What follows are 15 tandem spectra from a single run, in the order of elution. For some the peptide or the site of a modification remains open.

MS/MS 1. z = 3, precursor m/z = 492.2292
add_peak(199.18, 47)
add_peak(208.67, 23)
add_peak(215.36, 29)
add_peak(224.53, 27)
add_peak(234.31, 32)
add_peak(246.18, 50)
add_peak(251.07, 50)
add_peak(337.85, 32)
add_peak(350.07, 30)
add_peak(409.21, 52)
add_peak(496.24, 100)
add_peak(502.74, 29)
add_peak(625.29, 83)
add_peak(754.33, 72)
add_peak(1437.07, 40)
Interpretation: YKVGDSAEESM[Dioxidation]VK
Confidence: uncertain, 40%
Alternative assignments: another sequence or form - uncertain, 60%
Marked peaks:
246.18 → y2
251.07 → internal SM[Dioxidation]
409.21 → y3
496.24 → y4
625.29 → y5
754.33 → y6

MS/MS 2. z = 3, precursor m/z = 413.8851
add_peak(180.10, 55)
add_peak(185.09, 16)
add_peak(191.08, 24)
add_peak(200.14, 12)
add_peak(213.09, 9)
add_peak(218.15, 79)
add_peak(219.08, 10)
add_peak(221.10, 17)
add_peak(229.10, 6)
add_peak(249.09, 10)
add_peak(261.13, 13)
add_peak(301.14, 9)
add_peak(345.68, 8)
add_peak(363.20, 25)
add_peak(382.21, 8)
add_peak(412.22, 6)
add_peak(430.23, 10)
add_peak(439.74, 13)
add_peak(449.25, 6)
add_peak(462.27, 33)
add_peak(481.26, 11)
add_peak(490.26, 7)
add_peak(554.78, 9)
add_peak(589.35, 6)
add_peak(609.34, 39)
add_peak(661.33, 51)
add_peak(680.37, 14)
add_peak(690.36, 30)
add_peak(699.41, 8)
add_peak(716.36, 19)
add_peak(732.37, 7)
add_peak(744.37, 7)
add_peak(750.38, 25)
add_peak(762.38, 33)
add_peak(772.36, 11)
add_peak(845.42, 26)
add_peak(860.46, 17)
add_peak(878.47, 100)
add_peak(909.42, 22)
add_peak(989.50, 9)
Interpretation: not identified

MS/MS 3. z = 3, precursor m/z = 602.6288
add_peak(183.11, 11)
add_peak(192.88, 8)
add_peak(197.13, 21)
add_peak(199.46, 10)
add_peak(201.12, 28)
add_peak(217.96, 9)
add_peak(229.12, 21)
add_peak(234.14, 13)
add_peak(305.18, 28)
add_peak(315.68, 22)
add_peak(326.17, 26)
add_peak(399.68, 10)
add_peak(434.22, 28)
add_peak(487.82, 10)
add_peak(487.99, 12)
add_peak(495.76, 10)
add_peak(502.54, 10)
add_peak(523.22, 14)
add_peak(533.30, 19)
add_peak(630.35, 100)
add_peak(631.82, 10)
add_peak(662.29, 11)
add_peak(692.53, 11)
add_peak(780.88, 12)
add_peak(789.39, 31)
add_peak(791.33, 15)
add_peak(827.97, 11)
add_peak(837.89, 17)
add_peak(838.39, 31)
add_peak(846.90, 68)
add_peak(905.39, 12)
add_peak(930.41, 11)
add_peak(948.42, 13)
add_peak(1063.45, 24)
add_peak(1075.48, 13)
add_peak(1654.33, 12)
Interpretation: IDNM[Dioxidation]RLENGTPVEASK
Confidence: probable, 85%
Alternative assignments: another sequence or form - outside chance, 15%
Formula: C73H124N22O29S; Protein's organism: Chlorobaculum tepidum
Marked peaks:
197.13 → internal PV
201.12 → a2
229.12 → b2
234.14 → y2
305.18 → y3
315.68 → y6²⁺
326.17 → internal PVE
434.22 → y4
533.30 → y5
630.35 → y6
662.29 → b5
789.39 → y14²⁺
837.89 → y15-H2O²⁺
838.39 → y15-NH3²⁺
846.90 → y15²⁺
1075.48 → b9

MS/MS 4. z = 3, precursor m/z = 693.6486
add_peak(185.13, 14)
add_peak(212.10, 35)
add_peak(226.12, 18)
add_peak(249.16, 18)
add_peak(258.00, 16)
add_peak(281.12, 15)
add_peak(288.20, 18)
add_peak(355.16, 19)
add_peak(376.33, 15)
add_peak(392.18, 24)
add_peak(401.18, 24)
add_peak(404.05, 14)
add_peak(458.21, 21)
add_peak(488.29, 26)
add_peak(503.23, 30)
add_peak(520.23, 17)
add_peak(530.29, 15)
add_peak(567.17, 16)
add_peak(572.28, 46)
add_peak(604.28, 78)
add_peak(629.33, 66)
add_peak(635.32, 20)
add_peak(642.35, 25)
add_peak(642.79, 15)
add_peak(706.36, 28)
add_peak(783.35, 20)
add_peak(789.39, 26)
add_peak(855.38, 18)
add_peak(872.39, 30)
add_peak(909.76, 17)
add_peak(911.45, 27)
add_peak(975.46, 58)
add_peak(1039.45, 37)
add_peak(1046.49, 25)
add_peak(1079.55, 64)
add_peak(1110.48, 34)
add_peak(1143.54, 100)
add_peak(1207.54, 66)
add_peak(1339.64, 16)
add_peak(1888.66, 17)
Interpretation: IAM[Oxidation]GNPNSAPAGEM[Dioxidation]AMEAIR
Confidence: outside chance, 25%
Alternative assignments: IAM[Oxidation]GNPNSAPAGEMAM[Dioxidation]EAIR - outside chance, 15%; another sequence or form - uncertain, 60%
Marked peaks (best match):
185.13 → b2
226.12 → internal PAG
288.20 → y2
355.16 → internal PAGE
488.29 → y4
503.23 → b5
520.23 → y9²⁺
604.28 → y11²⁺
783.35 → b8-H2O
872.39 → b9
1039.45 → y9
1110.48 → y10
1207.54 → y11

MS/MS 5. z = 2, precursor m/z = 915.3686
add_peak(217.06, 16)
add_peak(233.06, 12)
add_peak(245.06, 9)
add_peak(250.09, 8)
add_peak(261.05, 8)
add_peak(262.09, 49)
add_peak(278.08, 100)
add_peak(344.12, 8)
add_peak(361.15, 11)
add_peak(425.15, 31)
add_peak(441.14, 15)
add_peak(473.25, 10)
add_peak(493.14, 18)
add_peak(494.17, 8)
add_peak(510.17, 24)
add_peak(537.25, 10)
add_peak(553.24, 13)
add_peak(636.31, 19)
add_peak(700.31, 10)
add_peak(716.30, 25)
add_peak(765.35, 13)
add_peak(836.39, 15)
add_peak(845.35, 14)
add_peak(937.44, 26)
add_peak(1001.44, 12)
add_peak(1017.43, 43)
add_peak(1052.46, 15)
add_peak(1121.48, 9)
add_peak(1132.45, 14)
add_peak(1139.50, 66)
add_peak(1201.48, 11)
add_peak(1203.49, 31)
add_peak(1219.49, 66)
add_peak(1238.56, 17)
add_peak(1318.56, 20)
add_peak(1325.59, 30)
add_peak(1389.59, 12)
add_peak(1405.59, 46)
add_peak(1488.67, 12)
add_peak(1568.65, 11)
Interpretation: M[Oxidation]NYSVSDTAEYGGM[Dioxidation]TR
Confidence: probable, 85%
Alternative assignments: another sequence or form - outside chance, 15%
Formula: C73H112N20O31S2; Protein's organism: Chlorobaculum tepidum
Marked peaks:
245.06 → b2-NH3
262.09 → b2
278.08 → internal GGM[Dioxidation]
361.15 → b3-CH4SO
425.15 → b3
441.14 → internal YGGM[Dioxidation]
494.17 → b4-H2O
553.24 → y5
716.30 → y6
845.35 → y7
1017.43 → y9
1132.45 → y10
1201.48 → y11-H2O
1219.49 → y11
1318.56 → y12
1405.59 → y13
1568.65 → y14

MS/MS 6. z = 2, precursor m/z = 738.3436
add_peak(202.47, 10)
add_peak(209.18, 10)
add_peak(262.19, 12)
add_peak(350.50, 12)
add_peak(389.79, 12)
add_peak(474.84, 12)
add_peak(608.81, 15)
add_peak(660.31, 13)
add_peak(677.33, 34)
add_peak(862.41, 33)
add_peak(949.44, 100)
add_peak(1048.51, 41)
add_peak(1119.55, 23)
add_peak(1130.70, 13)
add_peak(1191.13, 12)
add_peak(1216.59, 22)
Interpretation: DGSPAVSGQP[Oxidation]M[Oxidation]LER
Confidence: outside chance, 35%
Alternative assignments: another sequence or form - favoured, 65%
Marked peaks:
608.81 → y11²⁺
660.31 → y5-NH3
677.33 → y5
862.41 → y7
949.44 → y8
1048.51 → y9
1119.55 → y10
1216.59 → y11

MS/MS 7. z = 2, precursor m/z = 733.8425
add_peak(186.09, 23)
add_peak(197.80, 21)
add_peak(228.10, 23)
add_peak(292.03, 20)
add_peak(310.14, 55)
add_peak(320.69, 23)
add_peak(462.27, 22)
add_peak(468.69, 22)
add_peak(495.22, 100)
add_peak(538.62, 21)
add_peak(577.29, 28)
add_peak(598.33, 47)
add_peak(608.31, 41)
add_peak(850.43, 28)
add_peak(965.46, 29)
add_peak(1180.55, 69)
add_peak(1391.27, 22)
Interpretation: TGQGSADELIGQM[Dioxidation]K
Confidence: uncertain, 40%
Alternative assignments: another sequence or form - uncertain, 60%
Marked peaks:
186.09 → internal GQ
310.14 → y2
495.22 → y4
608.31 → y5
850.43 → y7
965.46 → y8
1180.55 → y11

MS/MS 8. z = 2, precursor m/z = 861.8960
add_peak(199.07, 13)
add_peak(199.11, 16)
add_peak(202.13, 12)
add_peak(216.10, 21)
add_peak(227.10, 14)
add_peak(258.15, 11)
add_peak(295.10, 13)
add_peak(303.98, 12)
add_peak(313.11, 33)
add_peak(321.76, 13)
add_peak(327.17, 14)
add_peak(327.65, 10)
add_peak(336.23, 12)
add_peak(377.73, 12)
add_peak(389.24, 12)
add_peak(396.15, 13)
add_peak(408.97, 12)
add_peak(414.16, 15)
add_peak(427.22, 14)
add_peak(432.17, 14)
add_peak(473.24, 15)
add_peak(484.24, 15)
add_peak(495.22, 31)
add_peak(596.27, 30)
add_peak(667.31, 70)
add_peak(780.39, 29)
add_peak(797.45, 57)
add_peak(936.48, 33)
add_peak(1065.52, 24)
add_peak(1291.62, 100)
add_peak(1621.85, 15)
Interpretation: ESNTPEEGVIATGM[Dioxidation]GAK
Confidence: uncertain, 40%
Alternative assignments: another sequence or form - uncertain, 60%
Marked peaks:
199.07 → b2-H2O
199.11 → internal TP
216.10 → internal NT
227.10 → internal PE
258.15 → y3-NH3
313.11 → b3-H2O
414.16 → b4-H2O
432.17 → b4
495.22 → y5
596.27 → y6
667.31 → y7
780.39 → y8
936.48 → y10
1065.52 → y11
1291.62 → y13

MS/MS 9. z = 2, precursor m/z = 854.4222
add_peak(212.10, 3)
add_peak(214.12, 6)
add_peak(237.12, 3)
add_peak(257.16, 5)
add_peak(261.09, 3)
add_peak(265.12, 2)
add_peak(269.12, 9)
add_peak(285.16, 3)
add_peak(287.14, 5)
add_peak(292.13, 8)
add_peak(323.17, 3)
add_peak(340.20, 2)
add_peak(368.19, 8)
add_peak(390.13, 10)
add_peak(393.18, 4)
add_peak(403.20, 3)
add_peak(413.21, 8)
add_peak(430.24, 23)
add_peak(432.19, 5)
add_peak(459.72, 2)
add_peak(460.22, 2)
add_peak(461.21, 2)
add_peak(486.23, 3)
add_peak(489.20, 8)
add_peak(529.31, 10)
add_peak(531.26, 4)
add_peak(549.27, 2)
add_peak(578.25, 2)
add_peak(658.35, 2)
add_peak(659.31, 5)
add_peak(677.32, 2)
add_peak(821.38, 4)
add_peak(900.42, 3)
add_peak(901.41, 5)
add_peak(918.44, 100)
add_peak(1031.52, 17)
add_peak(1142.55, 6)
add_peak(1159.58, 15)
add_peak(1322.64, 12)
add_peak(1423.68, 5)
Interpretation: VGGATYQIPM[Dioxidation]EVPASR
Confidence: probable, 90%
Alternative assignments: none in contention
Formula: C73H118N20O25S; Protein's organism: Chlorobaculum tepidum
Marked peaks:
214.12 → b3
237.12 → internal TY-CO
257.16 → a4
261.09 → internal PM[Dioxidation]
265.12 → internal TY
285.16 → b4
287.14 → internal GGAT
292.13 → internal YQ
368.19 → b5-H2O
390.13 → internal PM[Dioxidation]E
393.18 → internal TYQ
413.21 → y4-NH3
430.24 → y4
459.72 → y8²⁺
460.22 → y8²⁺ iso1
489.20 → internal PM[Dioxidation]EV
529.31 → y5
531.26 → b6-H2O
549.27 → b6
658.35 → y6
659.31 → b7-H2O
677.32 → b7
821.38 → y7
900.42 → y8-H2O
901.41 → y8-NH3
918.44 → y8
1031.52 → y9
1142.55 → y10-NH3
1159.58 → y10
1322.64 → y11
1423.68 → y12

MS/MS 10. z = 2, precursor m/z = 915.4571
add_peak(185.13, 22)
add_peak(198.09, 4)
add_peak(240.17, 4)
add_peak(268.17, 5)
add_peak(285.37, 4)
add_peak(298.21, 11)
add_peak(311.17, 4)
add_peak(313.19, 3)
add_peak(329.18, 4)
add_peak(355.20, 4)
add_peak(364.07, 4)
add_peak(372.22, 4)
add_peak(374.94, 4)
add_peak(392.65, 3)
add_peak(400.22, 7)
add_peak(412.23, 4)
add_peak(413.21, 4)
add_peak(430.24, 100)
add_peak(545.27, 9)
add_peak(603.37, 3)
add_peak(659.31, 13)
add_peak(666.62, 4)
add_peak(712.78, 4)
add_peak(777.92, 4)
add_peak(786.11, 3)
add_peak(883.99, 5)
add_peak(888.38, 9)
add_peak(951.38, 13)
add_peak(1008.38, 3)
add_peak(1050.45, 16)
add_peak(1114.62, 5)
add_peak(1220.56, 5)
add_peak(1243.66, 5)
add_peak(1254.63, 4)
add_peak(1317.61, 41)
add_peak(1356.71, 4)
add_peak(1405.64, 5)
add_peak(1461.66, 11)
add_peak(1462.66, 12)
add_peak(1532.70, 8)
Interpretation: ALLAGSPGIVM[Dioxidation]QDDPSAR
Confidence: probable, 85%
Alternative assignments: another sequence or form - outside chance, 15%
Formula: C76H128N22O28S; Protein's organism: Chlorobaculum tepidum
Marked peaks:
185.13 → b2
268.17 → internal PGI
298.21 → b3
329.18 → internal LAGS
355.20 → internal SPGI
412.23 → y4-H2O
413.21 → y4-NH3
430.24 → y4
545.27 → y5
659.31 → y12²⁺
951.38 → y8
1050.45 → y9
1220.56 → y11
1317.61 → y12
1461.66 → y14
1462.66 → y14 iso1
1532.70 → y15

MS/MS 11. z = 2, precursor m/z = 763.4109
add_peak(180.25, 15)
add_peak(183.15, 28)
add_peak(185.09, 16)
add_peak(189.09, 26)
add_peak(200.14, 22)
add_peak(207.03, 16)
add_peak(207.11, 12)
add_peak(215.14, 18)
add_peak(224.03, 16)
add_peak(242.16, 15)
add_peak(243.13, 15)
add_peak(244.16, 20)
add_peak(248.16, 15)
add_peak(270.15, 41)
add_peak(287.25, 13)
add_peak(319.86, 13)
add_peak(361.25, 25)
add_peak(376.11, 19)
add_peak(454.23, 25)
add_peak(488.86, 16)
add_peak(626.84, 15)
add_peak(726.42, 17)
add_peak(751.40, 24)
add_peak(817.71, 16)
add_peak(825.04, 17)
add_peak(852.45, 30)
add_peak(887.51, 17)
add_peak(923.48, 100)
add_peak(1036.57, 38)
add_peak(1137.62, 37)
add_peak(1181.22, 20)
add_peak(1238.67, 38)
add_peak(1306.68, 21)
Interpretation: TSVTTIATGM[Dioxidation]GITLK
Confidence: probable, 85%
Alternative assignments: another sequence or form - outside chance, 15%
Formula: C64H116N16O24S; Protein's organism: Chlorobaculum tepidum
Marked peaks:
189.09 → b2
215.14 → internal TI
270.15 → b3-H2O
361.25 → y3
751.40 → y7
852.45 → y8
923.48 → y9
1036.57 → y10
1137.62 → y11
1238.67 → y12

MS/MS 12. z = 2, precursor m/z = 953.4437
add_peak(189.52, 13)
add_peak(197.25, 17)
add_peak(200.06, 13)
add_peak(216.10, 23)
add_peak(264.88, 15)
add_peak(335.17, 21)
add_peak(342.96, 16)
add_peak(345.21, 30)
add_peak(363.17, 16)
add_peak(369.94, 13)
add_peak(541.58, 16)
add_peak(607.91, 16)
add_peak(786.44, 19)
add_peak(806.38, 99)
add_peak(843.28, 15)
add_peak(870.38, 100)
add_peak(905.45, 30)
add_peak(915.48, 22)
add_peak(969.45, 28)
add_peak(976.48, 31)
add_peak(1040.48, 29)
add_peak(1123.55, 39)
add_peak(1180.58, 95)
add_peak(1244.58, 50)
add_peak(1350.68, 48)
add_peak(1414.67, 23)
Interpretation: TGGFEGIGFAVP[Oxidation]SNM[Oxidation]AYR
Confidence: outside chance, 35%
Alternative assignments: another sequence or form - favoured, 65%
Marked peaks:
216.10 → b3
335.17 → a4
363.17 → b4
806.38 → y7-CH4SO
870.38 → y7
905.45 → y8-CH4SO
969.45 → y8
976.48 → y9-CH4SO
1040.48 → y9
1123.55 → y10-CH4SO
1180.58 → y11-CH4SO
1244.58 → y11
1350.68 → y13-CH4SO
1414.67 → y13

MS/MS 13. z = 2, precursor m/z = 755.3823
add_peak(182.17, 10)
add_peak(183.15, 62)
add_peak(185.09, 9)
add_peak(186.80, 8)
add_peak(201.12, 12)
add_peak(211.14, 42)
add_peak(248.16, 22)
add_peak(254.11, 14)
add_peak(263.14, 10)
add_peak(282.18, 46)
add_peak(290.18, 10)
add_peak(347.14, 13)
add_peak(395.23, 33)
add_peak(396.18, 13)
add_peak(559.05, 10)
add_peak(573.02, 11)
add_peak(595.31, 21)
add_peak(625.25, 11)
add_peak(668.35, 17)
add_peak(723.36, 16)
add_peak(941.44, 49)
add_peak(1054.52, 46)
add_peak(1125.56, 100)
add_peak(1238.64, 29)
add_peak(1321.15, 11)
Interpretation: SSPLALW[Dioxidation]QAEFTK
Confidence: probable, 90%
Alternative assignments: none in contention
Formula: C69H104N16O22; Protein's organism: Chlorobaculum tepidum
Marked peaks:
183.15 → internal PL-CO
185.09 → internal SP
211.14 → internal PL
248.16 → y2
254.11 → b3-H2O
282.18 → internal PLA
347.14 → internal W[Dioxidation]Q
395.23 → y3
595.31 → y5
668.35 → y11²⁺
723.36 → y6
941.44 → y7
1054.52 → y8
1125.56 → y9
1238.64 → y10

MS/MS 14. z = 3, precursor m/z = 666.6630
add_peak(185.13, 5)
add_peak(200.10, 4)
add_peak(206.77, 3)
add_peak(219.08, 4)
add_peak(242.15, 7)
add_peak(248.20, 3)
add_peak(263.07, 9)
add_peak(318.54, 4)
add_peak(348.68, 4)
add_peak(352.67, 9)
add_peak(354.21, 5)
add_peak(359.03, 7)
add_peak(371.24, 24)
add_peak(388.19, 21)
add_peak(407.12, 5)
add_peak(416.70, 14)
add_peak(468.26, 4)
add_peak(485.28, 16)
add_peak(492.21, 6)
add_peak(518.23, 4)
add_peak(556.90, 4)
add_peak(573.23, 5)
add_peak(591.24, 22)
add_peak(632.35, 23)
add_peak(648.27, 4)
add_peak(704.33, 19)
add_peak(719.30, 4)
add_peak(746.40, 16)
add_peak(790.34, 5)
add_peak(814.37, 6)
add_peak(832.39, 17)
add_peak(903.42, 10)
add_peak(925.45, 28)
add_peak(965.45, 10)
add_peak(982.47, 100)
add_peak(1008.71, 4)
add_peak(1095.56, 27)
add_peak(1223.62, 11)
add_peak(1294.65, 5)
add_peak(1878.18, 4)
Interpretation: no reliable match

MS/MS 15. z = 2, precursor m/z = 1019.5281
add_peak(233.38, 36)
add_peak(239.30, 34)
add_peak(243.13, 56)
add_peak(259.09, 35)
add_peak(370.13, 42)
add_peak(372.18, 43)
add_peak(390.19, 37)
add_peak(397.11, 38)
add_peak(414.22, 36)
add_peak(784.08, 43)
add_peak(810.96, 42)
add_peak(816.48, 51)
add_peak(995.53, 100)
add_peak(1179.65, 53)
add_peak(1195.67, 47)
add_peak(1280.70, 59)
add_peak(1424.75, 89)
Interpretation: not identified

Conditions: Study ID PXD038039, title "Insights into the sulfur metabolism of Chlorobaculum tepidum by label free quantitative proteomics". Source species: Chlorobaculum tepidum TLS. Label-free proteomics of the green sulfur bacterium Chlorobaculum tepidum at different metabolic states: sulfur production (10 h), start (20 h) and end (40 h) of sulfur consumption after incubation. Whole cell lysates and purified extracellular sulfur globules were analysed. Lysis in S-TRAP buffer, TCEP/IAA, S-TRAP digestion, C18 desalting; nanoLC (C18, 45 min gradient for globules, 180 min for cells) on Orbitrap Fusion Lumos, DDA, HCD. Recorded for this sample: material: extracellular sulfur globules; time: 20 hours post incubation. Cleavage enzyme: trypsin. Fragmented using HCD.